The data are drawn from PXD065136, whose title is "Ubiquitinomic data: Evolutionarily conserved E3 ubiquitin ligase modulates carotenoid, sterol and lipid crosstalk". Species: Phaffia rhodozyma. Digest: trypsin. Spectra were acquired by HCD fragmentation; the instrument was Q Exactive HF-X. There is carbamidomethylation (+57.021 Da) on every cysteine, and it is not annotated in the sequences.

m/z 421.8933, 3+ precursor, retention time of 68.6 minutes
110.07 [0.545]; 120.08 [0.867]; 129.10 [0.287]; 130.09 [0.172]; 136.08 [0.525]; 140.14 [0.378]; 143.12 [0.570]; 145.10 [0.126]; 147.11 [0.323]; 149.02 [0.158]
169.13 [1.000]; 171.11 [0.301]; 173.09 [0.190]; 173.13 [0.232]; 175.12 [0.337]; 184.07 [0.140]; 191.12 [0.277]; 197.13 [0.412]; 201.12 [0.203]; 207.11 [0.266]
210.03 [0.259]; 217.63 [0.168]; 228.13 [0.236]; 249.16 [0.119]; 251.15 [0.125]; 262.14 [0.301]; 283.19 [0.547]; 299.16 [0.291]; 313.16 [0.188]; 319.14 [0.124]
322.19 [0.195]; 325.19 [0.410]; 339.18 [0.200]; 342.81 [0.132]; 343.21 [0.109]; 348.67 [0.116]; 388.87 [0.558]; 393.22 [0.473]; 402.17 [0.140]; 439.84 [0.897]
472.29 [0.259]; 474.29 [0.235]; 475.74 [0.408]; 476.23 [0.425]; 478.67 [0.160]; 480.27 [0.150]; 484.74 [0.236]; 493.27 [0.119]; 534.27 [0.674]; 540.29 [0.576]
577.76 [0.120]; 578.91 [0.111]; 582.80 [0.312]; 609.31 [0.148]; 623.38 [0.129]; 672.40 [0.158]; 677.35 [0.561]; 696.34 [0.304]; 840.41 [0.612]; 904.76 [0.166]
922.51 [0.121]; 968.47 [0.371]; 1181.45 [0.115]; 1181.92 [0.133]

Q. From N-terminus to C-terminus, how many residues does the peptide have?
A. Number of residues: 10.

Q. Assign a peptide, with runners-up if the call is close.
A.
1. VPVQYHFAFR (confidence 0.99)

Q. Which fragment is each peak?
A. 110.07 [imm(H)]; 120.08 [imm(F)]; 136.08 [imm(Y)]; 169.13 [a2]; 175.12 [y1]; 197.13 [b2]; 228.13 [internal-VQ]; 262.14 [y4-NH3(2+)]; 322.19 [y2]; 325.19 [internal-PVQ]; 339.18 [y5(2+)]; 388.87 [y9(3+)]; 393.22 [y3]; 476.23 [y7-NH3(2+)]; 484.74 [y7(2+)]; 534.27 [y8(2+)]; 540.29 [y4]; 582.80 [y9(2+)]; 677.35 [y5]; 840.41 [y6]; 968.47 [y7]